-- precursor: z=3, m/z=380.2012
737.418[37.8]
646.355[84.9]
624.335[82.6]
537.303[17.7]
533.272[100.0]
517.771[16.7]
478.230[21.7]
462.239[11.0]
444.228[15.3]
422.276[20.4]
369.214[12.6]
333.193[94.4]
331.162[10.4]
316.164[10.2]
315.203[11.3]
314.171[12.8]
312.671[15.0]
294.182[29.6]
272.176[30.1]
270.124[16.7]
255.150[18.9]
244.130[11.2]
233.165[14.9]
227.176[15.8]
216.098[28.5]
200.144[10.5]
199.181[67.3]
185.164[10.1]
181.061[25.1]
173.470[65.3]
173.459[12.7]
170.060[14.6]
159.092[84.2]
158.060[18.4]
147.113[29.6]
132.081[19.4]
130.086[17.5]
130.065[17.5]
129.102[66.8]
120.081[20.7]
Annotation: {"y1": 147.113, "y2": 294.182, "y3": 422.276, "y4": 537.303, "y5": 624.335, "y5++": 312.671, "y6": 737.418, "y6++": 369.214, "b2": 216.098, "y1-H2O": 129.102, "y1-NH3": 130.086, "y8-NH3++": 517.771, "int. SDK": 331.162, "int. SDKF": 478.230, "Imm-F": 120.081, "Imm-W": 159.092}
ID: SQWLSDKFK
Estimated confidence: firm, 99%
Modifications: none | Error: -0.1 ppm | Matched intensity: 42% | Bond coverage: 7 of 8 | Observed mass: 1137.582 Da

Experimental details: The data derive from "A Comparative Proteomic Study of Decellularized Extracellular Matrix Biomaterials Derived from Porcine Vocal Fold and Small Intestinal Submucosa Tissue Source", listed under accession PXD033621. Organism: Sus scrofa. The sample: material: vocal fold; treatment: native (not decellularized). Digestion protease: trypsin. Tandem mass spectra were obtained on Orbitrap Fusion.